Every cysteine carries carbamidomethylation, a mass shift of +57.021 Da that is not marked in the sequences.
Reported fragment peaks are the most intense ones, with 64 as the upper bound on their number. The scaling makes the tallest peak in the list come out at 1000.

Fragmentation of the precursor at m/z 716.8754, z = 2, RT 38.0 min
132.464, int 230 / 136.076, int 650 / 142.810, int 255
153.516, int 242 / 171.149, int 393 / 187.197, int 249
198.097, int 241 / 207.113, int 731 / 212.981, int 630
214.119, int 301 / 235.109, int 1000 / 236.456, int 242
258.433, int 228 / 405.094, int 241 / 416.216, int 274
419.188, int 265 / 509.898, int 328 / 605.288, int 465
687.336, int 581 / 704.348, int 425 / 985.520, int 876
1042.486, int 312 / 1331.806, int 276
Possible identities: {"YAVNPAIVGNSAEK": "90%"}
Modified residues: none; Molecular formula: C63H101N17O21; Precursor mass error: +0.3 ppm; Bond coverage: 4 of 13; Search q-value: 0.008; From protein: Aldehyde-alcohol dehydrogenase (adhE, A0A1B4XM55); Taxon: Enterococcus faecalis
Peak identities:
  136.076 Y immonium
  207.113 a2+
  214.119 int(VN)
  235.109 b2+
  416.216 y4-H2O+
  605.288 y6+
  687.336 y7-NH3+
  704.348 y7+
  985.520 y10+

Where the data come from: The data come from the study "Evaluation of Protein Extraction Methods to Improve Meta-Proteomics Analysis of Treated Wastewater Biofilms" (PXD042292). Digestion protease: trypsin. The experiment used Q Exactive HF as its mass spectrometer.